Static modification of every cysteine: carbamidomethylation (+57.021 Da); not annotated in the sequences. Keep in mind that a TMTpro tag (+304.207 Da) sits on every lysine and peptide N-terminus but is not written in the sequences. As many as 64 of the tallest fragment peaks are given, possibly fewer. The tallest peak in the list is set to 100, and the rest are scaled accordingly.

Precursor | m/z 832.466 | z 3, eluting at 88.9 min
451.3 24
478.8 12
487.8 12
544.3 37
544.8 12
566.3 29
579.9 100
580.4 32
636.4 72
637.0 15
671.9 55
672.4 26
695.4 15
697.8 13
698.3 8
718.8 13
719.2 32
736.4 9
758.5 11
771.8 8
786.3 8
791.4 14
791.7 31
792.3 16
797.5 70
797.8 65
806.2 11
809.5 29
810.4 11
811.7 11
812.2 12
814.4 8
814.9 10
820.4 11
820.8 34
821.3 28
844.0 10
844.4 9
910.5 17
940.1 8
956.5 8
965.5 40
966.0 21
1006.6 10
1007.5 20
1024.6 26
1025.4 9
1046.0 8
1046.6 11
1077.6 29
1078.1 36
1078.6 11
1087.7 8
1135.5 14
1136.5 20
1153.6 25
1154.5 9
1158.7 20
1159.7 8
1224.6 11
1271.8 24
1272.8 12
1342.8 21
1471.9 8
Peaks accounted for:
451.3,y_1 +K
566.3,y_2 +D
695.4,y_3 +E
809.5,y_4 +N
910.5,y_5 +T
1024.6,y_6 +N
1153.6,y_7 +E
1224.6,y_8 +A
758.5,b_4
1087.7,b_7 +SEL
1158.7,b_8 +A
579.9,b_8^2+
1271.8,b_9 +L
636.4,b_9^2+
1342.8,b_10 +A
671.9,b_10^2+
1471.9,b_11 +E
736.4,b_11^2+
844.0,b_13^2+ +NT
965.5,b_15^2+ +NE
1007.5,y_6-NH3
1135.5,y_7-H2O
1136.5,y_7-NH3
956.5,b_15-H2O^2+ or b_6-H2O
810.4,y_4 isotope
1025.4,y_6 isotope
1154.5,y_7 isotope
1159.7,b_8 isotope
1272.8,b_9 isotope
Likeliest peptide: QILVSELALAENTNEDK (confident, 99%)
Molecular formula: C96[13C]14H185N23[15N]4O37
Calculated monoisotopic mass: 2494.3776 Da
Matched intensity: 49%
Backbone bonds with an ion: 11 of 16
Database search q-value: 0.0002
Neutral mass: 2494.376 Da
Order not shown by the fragments: Q1-V4, S5-L7

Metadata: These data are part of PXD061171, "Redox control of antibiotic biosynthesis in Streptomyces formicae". The sample is from Streptomyces formicae. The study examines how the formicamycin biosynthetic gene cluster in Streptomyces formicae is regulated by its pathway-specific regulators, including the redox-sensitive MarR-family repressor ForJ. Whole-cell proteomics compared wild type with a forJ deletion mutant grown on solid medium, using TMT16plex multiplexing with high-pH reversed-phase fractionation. Conditions of this sample: material: whole-cell biomass; medium: SFM agar; time: 5 days growth. Proteins were cut into peptides with trypsin. Acquired on Orbitrap Eclipse with CID. Fragments were measured at unit resolution, so match them within 0.5 m/z.